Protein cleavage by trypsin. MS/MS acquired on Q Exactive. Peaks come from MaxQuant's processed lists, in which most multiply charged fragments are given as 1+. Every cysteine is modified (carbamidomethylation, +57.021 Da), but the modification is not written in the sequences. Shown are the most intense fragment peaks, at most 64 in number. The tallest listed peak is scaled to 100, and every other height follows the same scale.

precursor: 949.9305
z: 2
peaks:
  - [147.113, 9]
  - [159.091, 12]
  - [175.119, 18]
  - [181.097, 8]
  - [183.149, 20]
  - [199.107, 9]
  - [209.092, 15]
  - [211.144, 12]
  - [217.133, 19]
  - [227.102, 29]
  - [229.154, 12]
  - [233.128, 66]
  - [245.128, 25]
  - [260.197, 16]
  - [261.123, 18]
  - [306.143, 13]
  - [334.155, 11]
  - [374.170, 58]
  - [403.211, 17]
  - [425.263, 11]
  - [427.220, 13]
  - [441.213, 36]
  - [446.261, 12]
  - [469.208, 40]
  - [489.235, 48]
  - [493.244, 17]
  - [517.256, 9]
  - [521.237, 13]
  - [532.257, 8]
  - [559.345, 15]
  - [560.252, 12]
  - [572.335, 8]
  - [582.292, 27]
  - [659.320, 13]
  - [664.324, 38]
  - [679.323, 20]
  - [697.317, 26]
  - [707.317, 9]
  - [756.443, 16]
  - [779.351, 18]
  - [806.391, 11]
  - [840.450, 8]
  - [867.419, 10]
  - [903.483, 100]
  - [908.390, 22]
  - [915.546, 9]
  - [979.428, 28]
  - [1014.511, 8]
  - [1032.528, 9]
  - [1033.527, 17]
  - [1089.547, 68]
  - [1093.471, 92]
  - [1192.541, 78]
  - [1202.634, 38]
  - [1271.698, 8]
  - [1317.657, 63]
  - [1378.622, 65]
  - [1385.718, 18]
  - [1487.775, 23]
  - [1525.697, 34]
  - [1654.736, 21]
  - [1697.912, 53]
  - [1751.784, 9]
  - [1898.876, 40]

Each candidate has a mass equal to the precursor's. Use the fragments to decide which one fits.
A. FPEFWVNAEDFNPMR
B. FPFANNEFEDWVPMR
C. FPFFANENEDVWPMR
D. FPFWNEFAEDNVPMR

Best fit: A
Looking at matched b and y ions, we get 18 for A, 5 for B, 5 for C and 5 for D.

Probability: 99%
Identified fragments: W immonium at 159.09, y1 at 175.12, a2 at 217.13, b2 at 245.13, b3 at 374.17, y3 at 403.21, a4 at 493.24, y4 at 517.26, b4 at 521.24, PEFW internal at 560.25, PEFWV internal at 659.32, y5 at 664.32, a5 at 679.32, b5 at 707.32, y6 at 779.35, b6 at 806.39, y7 at 908.39, y8 at 979.43, y9 at 1093.47, y10 at 1192.54, y11 at 1378.62, y12 at 1525.70, y13 at 1654.74, y14 at 1751.78